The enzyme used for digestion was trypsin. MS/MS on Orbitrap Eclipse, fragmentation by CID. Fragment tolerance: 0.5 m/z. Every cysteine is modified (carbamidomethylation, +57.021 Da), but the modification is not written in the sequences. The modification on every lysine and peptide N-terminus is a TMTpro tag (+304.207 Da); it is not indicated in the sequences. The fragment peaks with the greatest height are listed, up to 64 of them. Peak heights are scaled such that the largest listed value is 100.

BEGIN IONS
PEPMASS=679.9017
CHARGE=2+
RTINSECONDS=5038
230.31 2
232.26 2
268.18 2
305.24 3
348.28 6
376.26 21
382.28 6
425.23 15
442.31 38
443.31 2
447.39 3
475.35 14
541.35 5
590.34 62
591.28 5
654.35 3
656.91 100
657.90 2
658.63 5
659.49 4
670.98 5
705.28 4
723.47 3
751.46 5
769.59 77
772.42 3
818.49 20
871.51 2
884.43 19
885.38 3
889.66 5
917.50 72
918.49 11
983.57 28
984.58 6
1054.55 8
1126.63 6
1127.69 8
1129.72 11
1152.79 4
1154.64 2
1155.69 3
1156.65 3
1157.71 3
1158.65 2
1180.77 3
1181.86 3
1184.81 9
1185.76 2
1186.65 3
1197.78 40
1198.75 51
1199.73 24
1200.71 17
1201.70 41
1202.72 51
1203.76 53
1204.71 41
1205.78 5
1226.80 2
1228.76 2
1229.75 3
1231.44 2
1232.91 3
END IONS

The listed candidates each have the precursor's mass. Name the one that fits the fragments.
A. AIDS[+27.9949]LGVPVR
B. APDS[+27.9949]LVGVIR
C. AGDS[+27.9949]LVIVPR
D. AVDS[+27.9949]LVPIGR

Result: D, AVDS[+27.9949]LVPIGR.

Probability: 0.90
Annotated peaks:
- y7, 769.59
- b6, 917.50
- b3, 590.34
- y4, 442.31
- y9, 983.57
- b1, 376.26
- b5, 818.49
- y8, 884.43
- y4-NH3, 425.23
- b2, 475.35
- b6 13C, 918.49
- b9, 1184.81
- b8, 1127.69
- a1, 348.28
- y9 13C, 984.58
- y7-H2O, 751.46
- y5, 541.35
- b3 13C, 591.28
- parent-H2O++, 670.98
- b4, 705.28
- y8 13C, 885.38
- a2, 447.39
- b9 13C, 1185.76
- y4 13C, 443.31
- y2, 232.26